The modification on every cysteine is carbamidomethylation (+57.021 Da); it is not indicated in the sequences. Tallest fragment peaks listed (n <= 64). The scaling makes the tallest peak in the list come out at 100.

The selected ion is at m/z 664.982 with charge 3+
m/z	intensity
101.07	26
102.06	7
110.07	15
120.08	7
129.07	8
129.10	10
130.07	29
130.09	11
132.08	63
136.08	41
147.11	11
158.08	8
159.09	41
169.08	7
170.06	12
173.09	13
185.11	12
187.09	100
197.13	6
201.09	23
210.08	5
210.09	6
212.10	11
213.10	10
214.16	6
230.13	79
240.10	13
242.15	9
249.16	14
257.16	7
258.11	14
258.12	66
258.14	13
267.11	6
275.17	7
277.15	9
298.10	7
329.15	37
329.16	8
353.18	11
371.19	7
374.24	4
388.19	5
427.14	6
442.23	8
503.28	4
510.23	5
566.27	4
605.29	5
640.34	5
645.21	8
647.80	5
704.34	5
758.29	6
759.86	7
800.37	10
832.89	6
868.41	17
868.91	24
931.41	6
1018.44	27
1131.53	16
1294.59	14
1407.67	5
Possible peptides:
#1 AWAEQLYLSMCHEVQK [99%]
Chemical formula: C88H133N23O26S2
Explained intensity: 69%
Cleavages seen: 13 of 15
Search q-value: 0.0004
Measured neutral mass: 1991.924 Da
Order not fixed by the main ion series: A1-W2, E4-Q5
Peak labels: 230.13 [a2]; 258.12 [b2]; 136.08 [imm(Y)]; 159.09 [imm(W)]; 329.15 [int(AEQ)]; 1018.44 [y8]; 101.07 [imm(Q)]; 868.91 [y14++ isotope]; 201.09 [int(AE)]; 868.41 [y14++]; 1131.53 [y9]; 110.07 [imm(H)]; 249.16 [int(LY-CO)]; 258.11 [int(EQ)]; 1294.59 [y10]; 173.09 [int(AE-CO)]; 258.14 [y2-NH3]; 240.10 [int(EQ-H2O)]; 353.18 [int(EQL-H2O)]; 130.09 [y1-NH3]; 147.11 [y1]; 129.10 [y1-H2O]; 800.37 [y6]; 277.15 [int(LY)]; 242.15 [int(QL)]; 442.23 [int(AEQL)]; 329.16 [b3]; 102.06 [imm(E)]; 759.86 [y12-NH3++]; 257.16 [y2-H2O]; 371.19 [int(EQL)]; 298.10 [int(CH)]; 275.17 [y2]; 267.11 [int(HE)]; 931.41 [y7]; 214.16 [int(QL-CO)]; 427.14 [int(CHE)]; 832.89 [y13++]; 640.34 [y5]; 704.34 [y11++]; 647.80 [y10++]; 1407.67 [y11]; 374.24 [y3]; 566.27 [y9++]; 503.28 [y4]

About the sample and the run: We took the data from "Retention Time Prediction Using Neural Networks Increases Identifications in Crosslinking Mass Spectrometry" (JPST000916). Species sampled: Escherichia coli. Conditions of this sample: strain: K-12 BW25113; material: cell lysate (soluble high molecular weight proteome); treatment: crosslinked with disuccinimidyl suberate; extract: SEC fractions pooled, SCX and hSAX fractionation; fraction: SCX 18, hSAX 10. Digested with trypsin. Instrument = Q Exactive.